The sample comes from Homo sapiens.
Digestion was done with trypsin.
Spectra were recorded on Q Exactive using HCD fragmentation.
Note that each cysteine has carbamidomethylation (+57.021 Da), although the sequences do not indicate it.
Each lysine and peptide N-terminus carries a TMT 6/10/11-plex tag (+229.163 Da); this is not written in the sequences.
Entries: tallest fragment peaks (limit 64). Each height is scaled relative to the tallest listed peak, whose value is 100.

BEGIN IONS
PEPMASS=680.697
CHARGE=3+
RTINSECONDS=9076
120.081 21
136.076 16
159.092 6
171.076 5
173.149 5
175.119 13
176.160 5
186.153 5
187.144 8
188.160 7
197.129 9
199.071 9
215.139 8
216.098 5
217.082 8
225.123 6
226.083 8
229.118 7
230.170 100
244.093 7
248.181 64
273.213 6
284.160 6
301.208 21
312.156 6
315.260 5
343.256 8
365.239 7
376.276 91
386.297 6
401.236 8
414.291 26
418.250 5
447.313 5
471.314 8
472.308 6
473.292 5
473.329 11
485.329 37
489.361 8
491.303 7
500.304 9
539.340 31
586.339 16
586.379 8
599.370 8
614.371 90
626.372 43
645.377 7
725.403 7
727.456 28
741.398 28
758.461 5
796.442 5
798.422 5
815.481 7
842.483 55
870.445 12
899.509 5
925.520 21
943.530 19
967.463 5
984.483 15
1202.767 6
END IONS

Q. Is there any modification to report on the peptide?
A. No modification to report.

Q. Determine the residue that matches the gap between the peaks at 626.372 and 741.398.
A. The residue matching the gap of 115.026 is aspartate (D), residue mass 115.027.

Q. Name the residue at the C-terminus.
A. K = lysine.

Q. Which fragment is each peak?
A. y1 +K at 376.276 | y2 +Y at 539.340 | y3 +S at 626.372 | y4 +D at 741.398 | y5 +E at 870.445 | y6 +N at 984.483 | b1 +A at 301.208 | b2 +I at 414.291 | b3 +A at 485.329 | b4 +E at 614.371 | b5 +L at 727.456 | b6 +D at 842.483 | b7 +T at 943.530 | y6-17 at 967.463 | b7-18 at 925.520 | a1 at 273.213 | a2 at 386.297 | a4 at 586.379 | TL-28 internal at 187.144 | TL-18 internal at 197.129 | DT-18 internal at 199.071 | TL internal at 215.139 | NE-28 internal at 216.098 | DT internal at 217.082 | NE-18 internal at 226.083 | LD internal at 229.118 | NE internal at 244.093 | immonium Y at 136.076 | whole tag at 230.170

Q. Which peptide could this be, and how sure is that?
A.
  AIAELDTLNEDSYK (good)

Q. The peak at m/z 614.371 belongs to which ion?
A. The ion observed at m/z 614.371 is b4. It represents the first 4 residues (AIAE), charge 1+.

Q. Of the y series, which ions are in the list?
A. y1, y2, y3, y4, y5 and y6.

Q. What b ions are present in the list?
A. b1, b2, b3, b4, b5, b6 and b7.

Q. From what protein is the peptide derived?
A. 14-3-3 protein eta (YWHAH, Q04917), residues 204 to 217 (other genes whose proteins hold it: 2).